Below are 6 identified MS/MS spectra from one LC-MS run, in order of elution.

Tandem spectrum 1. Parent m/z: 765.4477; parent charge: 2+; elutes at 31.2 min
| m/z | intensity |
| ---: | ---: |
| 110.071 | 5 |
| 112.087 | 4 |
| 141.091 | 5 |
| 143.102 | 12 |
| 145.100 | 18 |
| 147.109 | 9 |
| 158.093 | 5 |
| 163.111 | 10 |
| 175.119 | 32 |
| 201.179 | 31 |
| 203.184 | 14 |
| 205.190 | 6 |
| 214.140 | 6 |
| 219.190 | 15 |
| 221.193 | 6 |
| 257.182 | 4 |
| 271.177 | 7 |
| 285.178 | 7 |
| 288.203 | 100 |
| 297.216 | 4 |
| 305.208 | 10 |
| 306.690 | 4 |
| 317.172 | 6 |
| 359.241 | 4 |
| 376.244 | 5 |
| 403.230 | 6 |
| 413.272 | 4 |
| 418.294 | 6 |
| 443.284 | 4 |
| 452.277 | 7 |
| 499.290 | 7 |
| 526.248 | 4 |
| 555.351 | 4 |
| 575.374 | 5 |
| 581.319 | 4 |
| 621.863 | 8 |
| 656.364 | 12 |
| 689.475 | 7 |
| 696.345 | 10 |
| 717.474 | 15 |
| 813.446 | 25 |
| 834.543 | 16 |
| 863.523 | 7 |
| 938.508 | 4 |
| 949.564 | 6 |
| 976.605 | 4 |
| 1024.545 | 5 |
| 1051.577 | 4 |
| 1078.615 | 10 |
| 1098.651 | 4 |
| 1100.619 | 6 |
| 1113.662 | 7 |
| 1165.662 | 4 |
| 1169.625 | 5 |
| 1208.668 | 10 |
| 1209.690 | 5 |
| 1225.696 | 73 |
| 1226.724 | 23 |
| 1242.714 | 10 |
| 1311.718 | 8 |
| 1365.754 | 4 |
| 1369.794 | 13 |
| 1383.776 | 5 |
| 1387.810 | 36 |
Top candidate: [iTRAQ8plex]-FEDLNK[iTRAQ8plex]R
Reliability: very likely, 90%
Formula: C54[13C]14H112N18[15N]2O19 | Order not fixed by the main ion series: L4-K6
Fragment matches: y1+ at 175.119 | y4+ at 834.543 | y5+ at 949.564 | y6+ at 1078.615 | b1+ at 452.277 | b2+ at 581.319 | b3+ at 696.345 | y1-NH3+ at 158.093 | immonium R-NH3 at 112.087 | intact tag at 305.208

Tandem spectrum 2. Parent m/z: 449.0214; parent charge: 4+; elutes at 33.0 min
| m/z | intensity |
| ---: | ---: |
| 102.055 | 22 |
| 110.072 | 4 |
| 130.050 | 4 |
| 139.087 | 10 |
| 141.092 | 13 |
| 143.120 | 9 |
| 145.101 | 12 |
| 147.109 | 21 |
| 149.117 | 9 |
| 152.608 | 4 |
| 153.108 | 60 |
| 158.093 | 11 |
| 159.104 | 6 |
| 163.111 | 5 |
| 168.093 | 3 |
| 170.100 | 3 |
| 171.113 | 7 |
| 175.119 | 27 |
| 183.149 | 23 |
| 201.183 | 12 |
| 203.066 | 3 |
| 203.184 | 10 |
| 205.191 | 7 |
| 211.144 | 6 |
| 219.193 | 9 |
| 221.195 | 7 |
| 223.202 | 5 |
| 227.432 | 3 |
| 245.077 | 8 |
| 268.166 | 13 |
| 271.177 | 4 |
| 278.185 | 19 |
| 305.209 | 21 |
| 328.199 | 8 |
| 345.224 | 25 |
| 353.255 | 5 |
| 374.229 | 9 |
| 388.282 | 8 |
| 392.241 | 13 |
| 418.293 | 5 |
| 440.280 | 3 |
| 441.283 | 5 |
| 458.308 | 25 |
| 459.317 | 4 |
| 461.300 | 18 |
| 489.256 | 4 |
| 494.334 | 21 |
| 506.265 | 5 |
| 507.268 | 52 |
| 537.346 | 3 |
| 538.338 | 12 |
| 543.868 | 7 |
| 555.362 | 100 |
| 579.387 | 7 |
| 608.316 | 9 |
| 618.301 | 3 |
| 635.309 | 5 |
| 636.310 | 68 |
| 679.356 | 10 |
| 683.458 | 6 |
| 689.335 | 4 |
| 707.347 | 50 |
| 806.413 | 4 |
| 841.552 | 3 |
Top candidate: [iTRAQ8plex]-SDEAVK[iTRAQ8plex]PLGLR
Reliability: near certain, 99%
Formula: C65[13C]14H137N21[15N]2O23 | Order not fixed by the main ion series: G9-L10
Fragment matches: y1+ at 175.119 | y3+ at 345.224 | y4+ at 458.308 | y5+ at 555.362 | y5++ at 278.185 | y6++ at 494.334 | y7++ at 543.868 | y8++ at 579.387 | b1+ at 392.241 | b2+ at 507.268 | b3+ at 636.310 | b4+ at 707.347 | b5+ at 806.413 | y1-NH3+ at 158.093 | y2-NH3+ at 271.177 | y3-NH3+ at 328.199 | y4-NH3+ at 441.283 | y5-NH3+ at 538.338 | b2-H2O+ at 489.256 | b3-H2O+ at 618.301 | b4-H2O+ at 689.335 | a3+ at 608.316 | a4+ at 679.356 | internal AV at 171.113 | internal PL-CO at 183.149 | internal PL at 211.144 | internal DE at 245.077 | internal PLG at 268.166 | immonium E at 102.055

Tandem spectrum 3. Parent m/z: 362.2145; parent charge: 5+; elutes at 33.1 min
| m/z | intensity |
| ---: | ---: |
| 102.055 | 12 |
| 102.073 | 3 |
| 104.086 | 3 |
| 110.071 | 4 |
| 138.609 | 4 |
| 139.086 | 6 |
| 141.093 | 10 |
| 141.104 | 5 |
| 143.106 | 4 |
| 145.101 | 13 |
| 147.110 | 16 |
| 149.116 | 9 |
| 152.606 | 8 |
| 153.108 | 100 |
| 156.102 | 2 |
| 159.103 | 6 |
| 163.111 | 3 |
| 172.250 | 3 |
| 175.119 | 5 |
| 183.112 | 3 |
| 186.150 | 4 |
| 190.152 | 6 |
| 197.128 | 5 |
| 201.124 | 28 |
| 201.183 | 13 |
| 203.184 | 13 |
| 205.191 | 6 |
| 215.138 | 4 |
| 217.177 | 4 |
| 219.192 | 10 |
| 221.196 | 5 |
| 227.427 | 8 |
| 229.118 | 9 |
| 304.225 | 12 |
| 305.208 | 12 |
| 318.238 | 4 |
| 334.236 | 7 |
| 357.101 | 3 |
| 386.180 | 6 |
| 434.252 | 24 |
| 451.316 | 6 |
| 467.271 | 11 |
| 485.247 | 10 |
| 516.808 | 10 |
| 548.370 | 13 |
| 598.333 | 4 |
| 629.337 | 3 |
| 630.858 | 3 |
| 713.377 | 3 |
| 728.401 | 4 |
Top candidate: [iTRAQ8plex]-EIDLVNRDPK[iTRAQ8plex]
Reliability: very likely, 90%
Formula: C65[13C]14H135N21[15N]2O24 | Order not fixed by the main ion series: D3-L4, N6-D8
Fragment matches: y1+ at 451.316 | y2+ at 548.370 | y5++ at 467.271 | y6++ at 516.808 | y8++ at 630.858 | b1+ at 434.252 | immonium E at 102.055 | intact tag at 305.208

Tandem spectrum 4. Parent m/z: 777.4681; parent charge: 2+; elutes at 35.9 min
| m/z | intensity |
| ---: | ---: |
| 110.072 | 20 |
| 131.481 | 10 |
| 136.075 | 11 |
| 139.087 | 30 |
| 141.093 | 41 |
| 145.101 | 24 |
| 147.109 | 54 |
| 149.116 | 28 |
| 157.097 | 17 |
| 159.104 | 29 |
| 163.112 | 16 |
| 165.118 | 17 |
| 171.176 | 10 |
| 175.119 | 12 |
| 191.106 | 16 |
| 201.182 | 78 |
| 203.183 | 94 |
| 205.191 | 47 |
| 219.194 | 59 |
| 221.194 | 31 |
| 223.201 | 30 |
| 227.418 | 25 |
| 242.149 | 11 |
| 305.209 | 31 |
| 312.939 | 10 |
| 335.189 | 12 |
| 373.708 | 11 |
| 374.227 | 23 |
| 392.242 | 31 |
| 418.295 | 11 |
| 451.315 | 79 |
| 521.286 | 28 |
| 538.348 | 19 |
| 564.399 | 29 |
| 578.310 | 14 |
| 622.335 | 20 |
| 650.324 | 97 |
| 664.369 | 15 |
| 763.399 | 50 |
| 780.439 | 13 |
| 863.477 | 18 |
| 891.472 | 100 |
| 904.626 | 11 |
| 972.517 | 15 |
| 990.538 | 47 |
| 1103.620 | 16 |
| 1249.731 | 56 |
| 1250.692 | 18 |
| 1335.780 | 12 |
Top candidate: [iTRAQ8plex]-SEEIQVIK[iTRAQ8plex]
Reliability: near certain, 98%
Formula: C55[13C]14H120N16[15N]2O21 | Order not fixed by the main ion series: I4-Q5
Fragment matches: y1+ at 451.315 | y2+ at 564.399 | b1+ at 392.242 | b2+ at 521.286 | b3+ at 650.324 | b5+ at 891.472 | b6+ at 990.538 | b7+ at 1103.620 | b6-H2O+ at 972.517 | a3+ at 622.335 | a5+ at 863.477 | intact tag at 305.209

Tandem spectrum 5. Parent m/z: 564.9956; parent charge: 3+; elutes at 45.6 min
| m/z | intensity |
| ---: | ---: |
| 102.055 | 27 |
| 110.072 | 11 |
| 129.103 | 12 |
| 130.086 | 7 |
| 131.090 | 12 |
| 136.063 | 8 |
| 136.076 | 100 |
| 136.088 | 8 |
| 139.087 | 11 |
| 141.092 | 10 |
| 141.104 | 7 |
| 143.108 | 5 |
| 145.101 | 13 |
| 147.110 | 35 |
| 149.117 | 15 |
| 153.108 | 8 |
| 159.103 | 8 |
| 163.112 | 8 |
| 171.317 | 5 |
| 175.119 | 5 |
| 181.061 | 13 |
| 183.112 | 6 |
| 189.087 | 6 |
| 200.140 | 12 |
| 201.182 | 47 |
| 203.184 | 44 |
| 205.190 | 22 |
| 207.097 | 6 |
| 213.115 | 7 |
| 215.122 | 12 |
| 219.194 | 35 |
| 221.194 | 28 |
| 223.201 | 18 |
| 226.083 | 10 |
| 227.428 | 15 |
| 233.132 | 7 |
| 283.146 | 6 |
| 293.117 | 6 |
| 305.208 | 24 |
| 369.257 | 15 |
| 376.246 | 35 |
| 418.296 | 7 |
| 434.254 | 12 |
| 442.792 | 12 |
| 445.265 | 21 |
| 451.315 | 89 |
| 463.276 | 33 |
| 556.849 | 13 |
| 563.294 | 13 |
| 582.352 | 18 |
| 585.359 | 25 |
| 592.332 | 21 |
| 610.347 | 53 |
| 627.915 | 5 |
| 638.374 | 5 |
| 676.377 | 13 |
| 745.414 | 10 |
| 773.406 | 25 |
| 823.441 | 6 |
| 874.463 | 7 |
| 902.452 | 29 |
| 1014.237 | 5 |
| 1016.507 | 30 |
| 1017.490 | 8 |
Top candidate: [iTRAQ8plex]-ASFYENIIK[iTRAQ8plex]
Reliability: near certain, 99%
Formula: C65[13C]14H125N17[15N]2O21 | Order not fixed by the main ion series: none
Fragment matches: y1+ at 451.315 | b1+ at 376.246 | b2+ at 463.276 | b3+ at 610.347 | b4+ at 773.406 | b5+ at 902.452 | b6+ at 1016.507 | b2-H2O+ at 445.265 | b3-H2O+ at 592.332 | a3+ at 582.352 | a4+ at 745.414 | immonium E at 102.055 | immonium Y at 136.076 | intact tag at 305.208

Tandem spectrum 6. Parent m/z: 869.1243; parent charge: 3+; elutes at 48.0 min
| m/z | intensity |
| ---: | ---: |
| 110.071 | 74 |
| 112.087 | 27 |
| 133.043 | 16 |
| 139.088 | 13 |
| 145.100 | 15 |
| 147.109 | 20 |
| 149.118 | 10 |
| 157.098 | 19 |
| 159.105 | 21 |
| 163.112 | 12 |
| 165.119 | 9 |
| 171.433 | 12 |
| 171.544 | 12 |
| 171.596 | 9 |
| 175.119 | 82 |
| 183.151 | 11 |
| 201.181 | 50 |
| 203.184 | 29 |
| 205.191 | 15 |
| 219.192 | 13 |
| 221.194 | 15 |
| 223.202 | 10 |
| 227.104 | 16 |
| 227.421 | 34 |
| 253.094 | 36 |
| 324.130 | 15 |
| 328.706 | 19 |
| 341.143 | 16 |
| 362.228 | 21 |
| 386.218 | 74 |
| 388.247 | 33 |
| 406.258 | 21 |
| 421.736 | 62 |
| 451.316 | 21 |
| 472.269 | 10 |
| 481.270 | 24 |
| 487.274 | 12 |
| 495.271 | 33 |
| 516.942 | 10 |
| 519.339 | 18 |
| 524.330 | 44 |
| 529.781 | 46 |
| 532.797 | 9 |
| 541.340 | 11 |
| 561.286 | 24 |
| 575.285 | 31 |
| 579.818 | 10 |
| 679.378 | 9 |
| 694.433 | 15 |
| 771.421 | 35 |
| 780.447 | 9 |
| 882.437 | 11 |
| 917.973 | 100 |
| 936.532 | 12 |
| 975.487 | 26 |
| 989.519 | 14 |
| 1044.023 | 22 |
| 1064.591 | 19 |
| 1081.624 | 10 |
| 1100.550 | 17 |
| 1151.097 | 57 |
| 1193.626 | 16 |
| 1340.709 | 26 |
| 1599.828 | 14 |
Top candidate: [iTRAQ8plex]-TLHDAFC[Carbamidomethyl]VFEQNQGLPLRR
Reliability: near certain, 99%
Formula: C108[13C]7H181N34[15N]O32S | Order not fixed by the main ion series: F9-E10, Q11-R18
Fragment matches: y1+ at 175.119 | y9+ at 1081.624 | y11++ at 679.378 | y14++ at 882.437 | y15++ at 917.973 | y16++ at 975.487 | y17++ at 1044.023 | y18++ at 1100.550 | b1+ at 406.258 | b2+ at 519.339 | b3++ at 328.706 | b4+ at 771.421 | b4++ at 386.218 | b5++ at 421.736 | b6+ at 989.519 | b6++ at 495.271 | b7++ at 575.285 | y4-NH3+ at 524.330 | y6-NH3+ at 694.433 | y8-NH3+ at 936.532 | y9-NH3+ at 1064.591 | y9-NH3++ at 532.797 | y10-NH3+ at 1193.626 | y11-NH3+ at 1340.709 | y13-NH3+ at 1599.828 | internal HD at 253.094 | internal HDA at 324.130 | immonium H at 110.071 | immonium R-NH3 at 112.087 | immonium C(cam) at 133.043

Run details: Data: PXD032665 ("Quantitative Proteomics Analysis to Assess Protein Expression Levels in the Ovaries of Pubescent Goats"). Sampled organism(s): Capra hircus. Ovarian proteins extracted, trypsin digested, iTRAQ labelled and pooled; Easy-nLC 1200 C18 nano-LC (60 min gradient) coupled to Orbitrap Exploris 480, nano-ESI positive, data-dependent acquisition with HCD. Sample conditions: strain: Anhui white goat; material: ovary; itraq mix: prepubertal and pubertal ovaries. Cleavage enzyme: trypsin.